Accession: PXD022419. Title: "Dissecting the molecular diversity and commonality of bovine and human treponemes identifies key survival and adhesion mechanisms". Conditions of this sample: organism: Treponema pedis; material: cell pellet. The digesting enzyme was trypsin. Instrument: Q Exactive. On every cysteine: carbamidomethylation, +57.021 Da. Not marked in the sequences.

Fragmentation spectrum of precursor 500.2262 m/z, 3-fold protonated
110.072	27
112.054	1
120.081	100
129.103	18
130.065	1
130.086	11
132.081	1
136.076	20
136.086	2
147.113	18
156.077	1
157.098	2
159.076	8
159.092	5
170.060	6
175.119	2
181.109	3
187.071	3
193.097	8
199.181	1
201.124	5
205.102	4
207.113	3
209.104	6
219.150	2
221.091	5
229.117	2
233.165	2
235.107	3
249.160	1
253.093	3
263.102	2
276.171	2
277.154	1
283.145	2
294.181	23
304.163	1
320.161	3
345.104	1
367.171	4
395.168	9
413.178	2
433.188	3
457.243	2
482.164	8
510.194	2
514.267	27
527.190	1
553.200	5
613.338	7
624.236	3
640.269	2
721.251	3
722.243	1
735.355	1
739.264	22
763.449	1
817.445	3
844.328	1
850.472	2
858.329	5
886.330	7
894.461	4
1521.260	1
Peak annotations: {"147.113": "y1", "294.181": "y2", "457.243": "y3", "514.267": "y4", "613.338": "y5", "187.071": "b2", "395.168": "b4", "510.194": "b5", "624.236": "b7", "739.264": "b8", "886.330": "b9", "129.103": "y1-H2O", "130.086": "y1-NH3", "276.171": "y2-H2O", "277.154": "y2-NH3", "721.251": "b8-H2O", "159.076": "a2", "367.171": "a4", "157.098": "int VG", "181.109": "int AH-CO", "193.097": "int GY-CO", "209.104": "int AH", "221.091": "int GY", "235.107": "int DF-CO", "253.093": "int HD", "263.102": "int DF", "304.163": "int FVG", "320.161": "int VGY", "345.104": "int DGGD", "110.072": "immonium H", "120.081": "immonium F", "136.076": "immonium Y"}
Top candidate: DAAHDGGDFVGYFK
Probability: 99%
Chemical formula: C68H91N17O22
Precursor mass error: +2.9 ppm
Matched intensity: 80%
Cleavages seen: 10 of 13
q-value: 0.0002
Measured neutral mass: 1497.657 Da
Residues whose order the peaks leave open: D1-A2, A3-H4